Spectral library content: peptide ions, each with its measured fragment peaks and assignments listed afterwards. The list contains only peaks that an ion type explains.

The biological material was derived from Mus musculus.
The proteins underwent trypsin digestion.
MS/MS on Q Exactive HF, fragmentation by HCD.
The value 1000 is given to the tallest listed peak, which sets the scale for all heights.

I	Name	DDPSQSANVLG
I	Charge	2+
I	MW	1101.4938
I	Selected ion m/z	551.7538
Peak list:
101.071 → 403 (immonium Q)
171.113 → 215 (y2-H2O+)
189.123 → 1000 (y2+)
203.066 → 272 (a2+)
231.061 → 308 (b2+)
328.113 → 78 (b3+)
525.196 → 84 (b5-H2O+)
543.204 → 154 (b5+)
630.235 → 161 (b6+)
683.263 → 130 (b7-H2O+)
701.272 → 294 (b7+)
815.315 → 373 (b8+)
896.368 → 84 (b9-H2O+)
897.353 → 133 (b9-NH3+)
914.382 → 323 (b9+)
Estimated confidence: confident, 99%